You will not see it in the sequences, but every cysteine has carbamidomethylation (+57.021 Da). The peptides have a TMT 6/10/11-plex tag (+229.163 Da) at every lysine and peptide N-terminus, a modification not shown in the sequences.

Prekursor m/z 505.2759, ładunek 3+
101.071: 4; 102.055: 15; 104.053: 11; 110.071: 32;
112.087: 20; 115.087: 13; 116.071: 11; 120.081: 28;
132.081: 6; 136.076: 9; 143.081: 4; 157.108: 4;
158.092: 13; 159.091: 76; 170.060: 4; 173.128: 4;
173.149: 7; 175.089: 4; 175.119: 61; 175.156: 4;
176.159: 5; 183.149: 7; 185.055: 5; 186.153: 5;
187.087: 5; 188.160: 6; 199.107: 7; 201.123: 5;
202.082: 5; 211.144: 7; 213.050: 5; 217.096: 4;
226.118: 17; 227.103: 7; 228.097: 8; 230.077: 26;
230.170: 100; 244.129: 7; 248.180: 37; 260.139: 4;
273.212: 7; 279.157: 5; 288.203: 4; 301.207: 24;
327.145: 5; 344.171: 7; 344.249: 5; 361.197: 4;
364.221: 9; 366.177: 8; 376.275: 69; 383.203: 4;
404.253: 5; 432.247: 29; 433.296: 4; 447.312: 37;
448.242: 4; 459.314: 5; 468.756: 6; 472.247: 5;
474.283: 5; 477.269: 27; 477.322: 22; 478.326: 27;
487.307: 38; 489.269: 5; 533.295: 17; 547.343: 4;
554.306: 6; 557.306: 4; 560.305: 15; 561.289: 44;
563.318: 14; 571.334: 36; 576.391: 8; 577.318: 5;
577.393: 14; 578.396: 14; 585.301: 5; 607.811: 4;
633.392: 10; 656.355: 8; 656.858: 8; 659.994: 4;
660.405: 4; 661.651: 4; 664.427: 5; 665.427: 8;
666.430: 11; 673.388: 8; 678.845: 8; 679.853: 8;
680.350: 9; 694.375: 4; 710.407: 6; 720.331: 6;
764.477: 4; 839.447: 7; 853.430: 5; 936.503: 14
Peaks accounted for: 102.055 imm E | 104.053 imm M | 112.087 imm R-NH3 | 157.108 y1-H2O | 158.092 y1-NH3 | 159.091 imm W | 175.119 y1 | 230.170 cleaved tag | 273.212 a1 | 301.207 b1 | 344.171 y2-NH3 | 361.197 y2 | 364.221 y5 2+ | 383.203 int PER | 404.253 a2 | 432.247 b2 | 468.756 y7-NH3 2+ | 472.247 b6 2+ | 474.283 y3 | 477.269 y7 2+ | 533.295 a3 | 554.306 y4-NH3 | 561.289 b3 | 571.334 y4 | 577.318 b8 2+ | 710.407 y5-NH3 | 839.447 y6-NH3 | 936.503 y7-NH3
Candidate peptides:
1) AMEPERPLWR (prob. 99%)
Elemental formula: C65[13C]4H109N18[15N]O17S; Bond coverage: 8 of 9; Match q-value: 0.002; Taxon: Mus musculus; Precursor neutral mass: 1512.806 Da; Peptide ends: one end was not made by the enzyme; Order not fixed by the main ion series: P4-E5

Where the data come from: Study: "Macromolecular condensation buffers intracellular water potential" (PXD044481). The sample was sourced from Mus musculus. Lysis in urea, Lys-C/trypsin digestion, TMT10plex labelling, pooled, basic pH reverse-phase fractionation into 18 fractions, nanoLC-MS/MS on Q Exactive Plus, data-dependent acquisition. The sample: material: primary lung fibroblasts; tmt channels: control, hypoosmotic, hyperosmotic, low temperature, high temperature (duplicates) mixed in one run. Protein cleavage by trypsin. Fragmentation was done with HCD.